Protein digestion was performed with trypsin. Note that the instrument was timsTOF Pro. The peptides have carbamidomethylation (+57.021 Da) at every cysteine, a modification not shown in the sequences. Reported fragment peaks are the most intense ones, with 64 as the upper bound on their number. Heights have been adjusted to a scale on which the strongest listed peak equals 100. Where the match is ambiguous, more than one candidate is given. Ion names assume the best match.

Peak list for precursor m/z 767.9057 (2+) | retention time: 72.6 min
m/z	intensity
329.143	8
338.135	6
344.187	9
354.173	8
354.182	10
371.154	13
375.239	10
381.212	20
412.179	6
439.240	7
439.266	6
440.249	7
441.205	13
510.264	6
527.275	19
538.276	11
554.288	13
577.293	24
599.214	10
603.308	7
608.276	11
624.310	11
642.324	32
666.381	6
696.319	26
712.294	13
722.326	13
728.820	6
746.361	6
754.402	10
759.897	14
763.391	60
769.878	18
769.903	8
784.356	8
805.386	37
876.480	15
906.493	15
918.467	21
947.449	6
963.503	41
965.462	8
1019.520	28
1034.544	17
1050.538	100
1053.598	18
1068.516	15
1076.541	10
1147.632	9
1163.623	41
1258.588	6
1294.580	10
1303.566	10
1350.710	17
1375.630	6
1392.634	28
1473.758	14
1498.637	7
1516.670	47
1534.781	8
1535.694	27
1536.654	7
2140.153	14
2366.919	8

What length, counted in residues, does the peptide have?
Peptide length = 15 residues.

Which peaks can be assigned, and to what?
y3 +LSR 375.239
y5 +SD 577.293
y7 +SV 763.391
y8 +I 876.480
y9 +S 963.503
y10 +S 1050.538
y11 +L 1163.623
y7-NH3 746.361
b4-H2O 354.173
b6-H2O 554.288
b8-H2O 754.402

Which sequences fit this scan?
GNSLLSSISVSDLSR (confident, 99%)